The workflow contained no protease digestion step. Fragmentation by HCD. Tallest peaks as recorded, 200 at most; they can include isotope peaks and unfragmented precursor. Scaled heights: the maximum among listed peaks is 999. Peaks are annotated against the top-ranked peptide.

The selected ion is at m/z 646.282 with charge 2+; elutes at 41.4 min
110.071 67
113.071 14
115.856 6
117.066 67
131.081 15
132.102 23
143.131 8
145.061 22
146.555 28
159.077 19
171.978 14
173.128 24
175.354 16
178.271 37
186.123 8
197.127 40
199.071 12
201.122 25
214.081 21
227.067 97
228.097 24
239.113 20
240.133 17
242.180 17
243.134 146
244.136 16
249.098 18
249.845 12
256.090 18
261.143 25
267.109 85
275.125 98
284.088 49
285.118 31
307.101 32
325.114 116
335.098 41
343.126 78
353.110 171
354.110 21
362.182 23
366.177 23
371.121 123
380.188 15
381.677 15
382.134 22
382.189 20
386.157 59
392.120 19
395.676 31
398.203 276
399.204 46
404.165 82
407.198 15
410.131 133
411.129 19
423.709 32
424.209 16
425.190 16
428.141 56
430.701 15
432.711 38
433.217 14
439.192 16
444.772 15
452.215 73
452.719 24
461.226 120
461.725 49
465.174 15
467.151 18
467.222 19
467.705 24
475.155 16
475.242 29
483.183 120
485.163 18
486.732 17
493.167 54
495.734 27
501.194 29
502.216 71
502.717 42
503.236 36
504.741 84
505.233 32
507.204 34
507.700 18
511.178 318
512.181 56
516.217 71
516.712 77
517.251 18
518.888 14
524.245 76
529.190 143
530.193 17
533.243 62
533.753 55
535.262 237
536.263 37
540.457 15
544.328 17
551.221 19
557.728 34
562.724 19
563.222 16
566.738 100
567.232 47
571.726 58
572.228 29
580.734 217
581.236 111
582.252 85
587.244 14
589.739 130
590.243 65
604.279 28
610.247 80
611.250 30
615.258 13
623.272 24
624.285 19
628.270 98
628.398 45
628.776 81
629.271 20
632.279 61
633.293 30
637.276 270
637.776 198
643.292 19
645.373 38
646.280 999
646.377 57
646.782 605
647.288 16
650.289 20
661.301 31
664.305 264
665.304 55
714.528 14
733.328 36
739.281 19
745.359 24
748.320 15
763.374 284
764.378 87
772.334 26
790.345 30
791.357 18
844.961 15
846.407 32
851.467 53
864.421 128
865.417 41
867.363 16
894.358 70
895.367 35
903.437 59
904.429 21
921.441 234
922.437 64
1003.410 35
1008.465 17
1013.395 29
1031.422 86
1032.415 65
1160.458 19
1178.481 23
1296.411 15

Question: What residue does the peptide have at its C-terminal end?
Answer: That is leucine or isoleucine (L/I).

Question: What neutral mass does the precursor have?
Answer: 1290.549 Da [(m/z − 1.00728) × 2].

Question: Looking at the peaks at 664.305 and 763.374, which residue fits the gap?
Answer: The step is 99.069; valine (V) has residue mass 99.068 and matches it.

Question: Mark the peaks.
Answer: 132.102: y1+ +L, 261.143: y2+ +E, 398.203: y3+ +H, 535.262: y4+ +H, 664.305: y5+ +E, 763.374: y6+ +V, 382.189: y6++, 864.421: y7+ +T, 432.711: y7++, 921.441: y8+ +G, 461.226: y8++, 1008.465: y9+ +S, 504.741: y9++, 227.067: b2+ +[Gln->pyro-Glu]-QD, 284.088: b3+ +G, 371.121: b4+ +S, 428.141: b5+ +G, 529.190: b6+ +T, 894.358: b9+ +VEH, 1031.422: b10+ +H, 516.217: b10++, 1160.458: b11+ +E, 580.734: b11++, 243.134: y2-H2O+, 380.188: y3-H2O+, 517.251: y4-H2O+, 745.359: y6-H2O+, 846.407: y7-H2O+, 423.709: y7-H2O++, 903.437: y8-H2O+, 452.215: y8-H2O++, 495.734: y9-H2O++, 524.245: y10-H2O++, 353.110: b4-H2O+, 410.131: b5-H2O+, 511.178: b6-H2O+, 610.247: b7-H2O+, 739.281: b8-H2O+, 1013.395: b10-H2O+, 507.204: b10-H2O++, 571.726: b11-H2O++, 199.071: a2+, 256.090: a3+, 343.126: a4+, 501.194: a6+, 637.276: parent-H2O++, 646.280: parent++, 117.066: internal GS-CO, 131.081: internal GT-CO, 145.061: internal GS, 159.077: internal GT, 173.128: internal TV-CO, 201.122: internal TV, 239.113: internal EH-CO, 249.098: internal EH-H2O, 267.109: internal EH, 275.125: internal HH, 366.177: internal VEH, 386.157: internal EHH-H2O, 404.165: internal EHH, 467.222: internal TVEH, 503.236: internal VEHH, 110.071: imm. H, 244.136: y2-H2O+ isotope, 354.110: b4-H2O+ isotope, 399.204: y3+ isotope, 424.209: y7-H2O++ isotope, 433.217: y7++ isotope, 452.719: y8-H2O++ isotope, 461.725: y8++ isotope, 512.181: b6-H2O+ isotope, 530.193: b6+ isotope, 536.263: y4+ isotope, 572.228: b11-H2O++ isotope, 581.236: b11++ isotope, 611.250: b7-H2O+ isotope, 637.776: parent-H2O++ isotope, 646.782: parent++ isotope, 647.288: parent++ 2nd isotope, 665.304: y5+ isotope, 764.378: y6+ isotope, 865.417: y7+ isotope, 895.367: b9+ isotope, 922.437: y8+ isotope

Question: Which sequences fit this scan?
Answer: [Gln->pyro-Glu]-QDGSGTVEHHEL (confidence 0.99)

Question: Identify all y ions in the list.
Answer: y1, y2, y3, y4, y5, y6, y7, y8 and y9.

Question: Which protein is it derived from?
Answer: Grancalcin (GCA, P28676), residues 133 to 144.

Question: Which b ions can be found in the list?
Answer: b2, b3, b4, b5, b6, b9, b10 and b11.

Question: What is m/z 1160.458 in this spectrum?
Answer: Peak at m/z 1160.458, assigned b11+: the first 11 residues (QDGSGTVEHHE), charge 1+.